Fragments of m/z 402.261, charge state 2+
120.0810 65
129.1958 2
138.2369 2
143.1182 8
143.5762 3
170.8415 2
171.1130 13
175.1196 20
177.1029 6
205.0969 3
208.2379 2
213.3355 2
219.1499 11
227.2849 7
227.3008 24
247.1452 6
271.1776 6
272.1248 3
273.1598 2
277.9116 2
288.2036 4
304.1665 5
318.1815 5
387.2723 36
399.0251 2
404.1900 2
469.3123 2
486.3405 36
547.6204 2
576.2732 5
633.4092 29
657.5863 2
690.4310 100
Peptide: LGFVVLR (confidence 99%)
PTMs: none; Calculated monoisotopic mass: 802.5065 Da; Intensity explained: 84%; Bond coverage: 6 of 6; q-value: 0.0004; Order not fixed by the main ion series: none
Matched peaks: y6 (690.4310); imm. F (120.0810); y4 (486.3405); y3 (387.2723); y5 (633.4092); y1 (175.1196); b2 (171.1130); internal FV-CO (219.1499); a2 (143.1182); y2-NH3 (271.1776); internal GF-CO (177.1029); internal FV (247.1452); b3 (318.1815); internal GFV (304.1665); y2 (288.2036); internal GF (205.0969); y4-NH3 (469.3123)

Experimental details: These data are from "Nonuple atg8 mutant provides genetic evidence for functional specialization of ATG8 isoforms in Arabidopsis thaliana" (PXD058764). Organism(s): Arabidopsis thaliana. Sample conditions: strain: Col-0; material: seedlings, 7-day-old; extract: streptavidin pull-down of biotinylated proteins, on-bead trypsin digest. Cleaved with trypsin. Acquired on Orbitrap Exploris 480 with HCD.